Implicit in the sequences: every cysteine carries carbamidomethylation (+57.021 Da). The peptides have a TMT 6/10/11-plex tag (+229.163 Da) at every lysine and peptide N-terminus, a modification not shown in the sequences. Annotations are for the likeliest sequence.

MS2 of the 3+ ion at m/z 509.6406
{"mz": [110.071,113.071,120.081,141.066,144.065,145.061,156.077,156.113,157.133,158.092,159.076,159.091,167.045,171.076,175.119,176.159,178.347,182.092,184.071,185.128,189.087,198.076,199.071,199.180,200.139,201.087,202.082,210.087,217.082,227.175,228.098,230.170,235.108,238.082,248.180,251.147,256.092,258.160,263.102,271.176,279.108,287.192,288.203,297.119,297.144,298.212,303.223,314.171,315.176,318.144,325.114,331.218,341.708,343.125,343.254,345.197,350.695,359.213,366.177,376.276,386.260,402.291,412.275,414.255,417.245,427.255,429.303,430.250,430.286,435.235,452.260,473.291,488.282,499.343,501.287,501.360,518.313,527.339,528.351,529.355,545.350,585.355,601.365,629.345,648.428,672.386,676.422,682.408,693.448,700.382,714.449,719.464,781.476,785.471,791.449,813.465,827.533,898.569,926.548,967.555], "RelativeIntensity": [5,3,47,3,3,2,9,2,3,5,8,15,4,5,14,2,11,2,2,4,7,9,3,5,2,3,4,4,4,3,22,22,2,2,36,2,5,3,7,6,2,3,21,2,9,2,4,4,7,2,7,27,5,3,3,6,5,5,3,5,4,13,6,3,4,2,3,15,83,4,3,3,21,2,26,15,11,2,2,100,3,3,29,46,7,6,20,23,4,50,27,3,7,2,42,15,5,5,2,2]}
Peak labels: y1 +R (175.119), y2 +L (288.203), y3 +E (417.245), y4 +A (488.282), y5 +L (601.365), y6 +L (714.449), y7 +L (827.533), y8 +A (898.569), b1 +E (359.213), b2 +A (430.250), b3 +A (501.287), b4 +Q (629.345), b5 +A (700.382), b6 +L (813.465), b7 +L (926.548), y1-NH3 (158.092), y2-NH3 (271.176), a1 (331.218), a3 (473.291), a5 (672.386), a6 (785.471), ALL internal (298.212), LAE internal (314.171), LLAE internal (427.255), whole tag (230.170)
Plausible peptides:
1. EAAQALLLAELR	almost certain
Modifications: only the fixed ones | Precursor mass error: -2.0 ppm | Matched intensity: 35% | Backbone bonds with an ion: 11 of 11 | Observed mass: 1525.900 Da | Residues whose order the peaks leave open: none

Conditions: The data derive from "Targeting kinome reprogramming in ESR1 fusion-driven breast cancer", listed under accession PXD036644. Species listed for the study: Homo sapiens and Mus musculus. The sample: material: patient-derived xenograft tumor; clinical group: ER-positive breast cancer; fraction: 04. The protease used was trypsin. How were the spectra acquired? On LTQ Orbitrap, using HCD.